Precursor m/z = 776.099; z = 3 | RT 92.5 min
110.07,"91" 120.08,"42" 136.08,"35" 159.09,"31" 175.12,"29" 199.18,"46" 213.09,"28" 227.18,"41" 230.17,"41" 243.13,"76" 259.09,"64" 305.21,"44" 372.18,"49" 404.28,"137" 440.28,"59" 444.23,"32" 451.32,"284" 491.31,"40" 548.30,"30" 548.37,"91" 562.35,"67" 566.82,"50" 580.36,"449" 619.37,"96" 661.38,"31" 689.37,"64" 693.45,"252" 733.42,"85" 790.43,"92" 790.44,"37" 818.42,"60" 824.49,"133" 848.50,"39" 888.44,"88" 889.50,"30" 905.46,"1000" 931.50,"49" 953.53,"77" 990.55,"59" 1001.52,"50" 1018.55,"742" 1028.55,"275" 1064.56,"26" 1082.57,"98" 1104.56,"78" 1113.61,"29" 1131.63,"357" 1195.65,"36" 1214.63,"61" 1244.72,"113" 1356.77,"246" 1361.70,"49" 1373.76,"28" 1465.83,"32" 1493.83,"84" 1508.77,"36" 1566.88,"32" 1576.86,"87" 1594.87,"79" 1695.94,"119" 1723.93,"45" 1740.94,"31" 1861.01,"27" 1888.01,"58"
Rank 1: [TMTpro]-VSQNGDILIEEMIEK[TMTpro] 99%
Mods: a TMTpro tag on the N-terminus and a TMTpro tag on K15 | Monoisotopic mass: 2325.2747 Da | Bond coverage: 14 of 14 | Protein match: Spectrin repeat containing nuclear envelope protein 1 (Syne1, A0ABK0LEP2) | Protein positions: 7806-7820 | Taxon: Rattus norvegicus | Observed mass: 2325.275 Da | Residues the ladder does not order: none
Fragment matches:
110.07,"91" [unknown] 120.08,"42" [unknown] 136.08,"35" [unknown] 159.09,"31" [unknown] 175.12,"29" [unknown] 199.18,"46" [internal IL-CO] 213.09,"28" [unknown] 227.18,"41" [internal IL] 230.17,"41" [unknown] 243.13,"76" [internal IE] 259.09,"64" [internal EE] 305.21,"44" [tag ion] 372.18,"49" [internal IEE] 404.28,"137" [b(1)] 440.28,"59" [unknown] 444.23,"32" [unknown] 451.32,"284" [y(1)] 491.31,"40" [b(2)] 548.30,"30" [unknown] 548.37,"91" [unknown] 562.35,"67" [y(2)-H2O] 566.82,"50" [unknown] 580.36,"449" [y(2)] 619.37,"96" [b(3)] 661.38,"31" [unknown] 689.37,"64" [unknown] 693.45,"252" [y(3)] 733.42,"85" [b(4)] 790.43,"92" [unknown] 790.44,"37" [b(5)] 818.42,"60" [unknown] 824.49,"133" [y(4)] 848.50,"39" [unknown] 888.44,"88" [b(6)-NH3] 889.50,"30" [unknown] 905.46,"1000" [b(6)] 931.50,"49" [unknown] 953.53,"77" [y(5)] 990.55,"59" [a(7)] 1001.52,"50" [b(7)-NH3] 1018.55,"742" [b(7)] 1028.55,"275" [unknown] 1064.56,"26" [y(6)-H2O] 1082.57,"98" [y(6)] 1104.56,"78" [unknown] 1113.61,"29" [b(8)-H2O] 1131.63,"357" [b(8)] 1195.65,"36" [y(7)] 1214.63,"61" [unknown] 1244.72,"113" [b(9)] 1356.77,"246" [unknown] 1361.70,"49" [unknown] 1373.76,"28" [b(10)] 1465.83,"32" [unknown] 1493.83,"84" [unknown] 1508.77,"36" [unknown] 1566.88,"32" [unknown] 1576.86,"87" [unknown] 1594.87,"79" [unknown] 1695.94,"119" [unknown] 1723.93,"45" [unknown] 1740.94,"31" [unknown] 1861.01,"27" [unknown] 1888.01,"58" [unknown]

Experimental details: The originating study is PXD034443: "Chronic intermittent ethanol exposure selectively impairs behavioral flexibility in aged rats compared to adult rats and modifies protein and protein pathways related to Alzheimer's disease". The sample originates from Rattus norvegicus. Sample details: material: hippocampus; time: young adult (8 weeks old at start); tmt mix: ethanol gavage and water gavage rats; fraction: 19. The protease used was trypsin. Mass spectrometer used: Q Exactive HF.